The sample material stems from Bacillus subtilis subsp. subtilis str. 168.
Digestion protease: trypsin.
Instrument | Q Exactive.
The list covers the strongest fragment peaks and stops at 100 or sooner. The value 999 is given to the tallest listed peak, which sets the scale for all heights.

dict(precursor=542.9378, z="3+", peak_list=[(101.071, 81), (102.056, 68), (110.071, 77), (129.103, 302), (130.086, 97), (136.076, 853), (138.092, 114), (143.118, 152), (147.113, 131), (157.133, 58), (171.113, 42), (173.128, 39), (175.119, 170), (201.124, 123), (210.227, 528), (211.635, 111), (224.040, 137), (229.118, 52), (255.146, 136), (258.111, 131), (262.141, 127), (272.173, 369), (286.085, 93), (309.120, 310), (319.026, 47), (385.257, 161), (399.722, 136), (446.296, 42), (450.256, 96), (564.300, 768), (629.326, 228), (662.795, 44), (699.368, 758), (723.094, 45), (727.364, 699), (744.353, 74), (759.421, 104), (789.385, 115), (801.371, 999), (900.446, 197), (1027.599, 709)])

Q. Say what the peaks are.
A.
ion	m/z
y7+	801.371
Imm-Y	136.076
b6+	564.300
a7+	699.368
b7+	727.364
y2+	272.173
y5+	629.326
y8+	900.446
y1+	175.119
y3+	385.257
y2-NH3+	255.146
b4+	450.256
Imm-H	110.071
y6+	744.353

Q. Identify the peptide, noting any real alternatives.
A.
1. VRGHGGYVGDDQ[+0.9840]IPR, 98%

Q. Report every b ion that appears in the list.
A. b4, b6 and b7.

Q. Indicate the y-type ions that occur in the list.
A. y1, y2, y3, y5, y6, y7 and y8.

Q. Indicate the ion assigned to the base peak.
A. Peak m/z 801.371 -> y7+: the last 7 residues (GDDQIPR), charge 1+.

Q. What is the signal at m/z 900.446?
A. Assignment for m/z 900.446: y8+, i.e. the last 8 residues (VGDDQIPR), charge 1+.